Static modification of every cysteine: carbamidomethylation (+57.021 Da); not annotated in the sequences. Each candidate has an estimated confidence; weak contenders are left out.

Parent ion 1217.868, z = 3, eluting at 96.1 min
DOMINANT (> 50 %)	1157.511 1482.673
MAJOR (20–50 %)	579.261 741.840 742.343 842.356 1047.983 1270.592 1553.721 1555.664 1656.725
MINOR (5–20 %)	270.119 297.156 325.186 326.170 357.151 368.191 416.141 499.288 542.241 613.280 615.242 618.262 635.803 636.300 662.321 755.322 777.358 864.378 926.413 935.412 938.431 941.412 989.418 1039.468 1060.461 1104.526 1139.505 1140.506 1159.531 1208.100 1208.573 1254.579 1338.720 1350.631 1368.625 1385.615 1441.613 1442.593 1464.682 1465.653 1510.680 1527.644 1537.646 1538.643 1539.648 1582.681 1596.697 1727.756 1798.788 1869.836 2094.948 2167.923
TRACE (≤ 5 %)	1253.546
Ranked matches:
  Q(+0.98)DAGACEVNPLACLPQAAACAPDLPAFSHGGFSHN (confidence 0.45)
  QDAGACEVN(+0.98)PLACLPQAAACAPDLPAFSHGGFSHN (confidence 0.30)
  QDAGACEVNPLACLPQ(+0.98)AAACAPDLPAFSHGGFSHN (confidence 0.10)
  something else (confidence 0.15)
Protein match: Amine oxidase [copper-containing] 3 (AOC3, Q16853)
Residues: 729-763
What each peak is for the first candidate: y11 (1157.51); y14 (1482.67); y14^2 13C (742.34); y14^2 (741.84); y11^2 (579.26); y8 (842.36); y12 (1270.59); y15 (1553.72); internal PQA (297.16); internal PQAA (368.19); y14-NH3 (1465.65); y7 (755.32); y6 (618.26); internal PDL (326.17); y9 (989.42); y15^2 (777.36); y13 (1385.62); y10 (1060.46); y12^2 13C (636.30); y12^2 (635.80); y2 (270.12); internal NPL (325.19); y3 (357.15); y11-H2O (1139.51)

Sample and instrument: Origin (species): Homo sapiens. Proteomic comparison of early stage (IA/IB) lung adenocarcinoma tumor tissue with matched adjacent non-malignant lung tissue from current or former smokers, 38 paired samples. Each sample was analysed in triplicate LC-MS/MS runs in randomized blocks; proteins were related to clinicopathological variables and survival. Recorded for this sample: material: lung tissue; clinical group: adjacent non-malignant lung tissue; method: nanoLC-MS/MS, Q Exactive Plus, data-dependent, label-free. Fragmentation technique: HCD.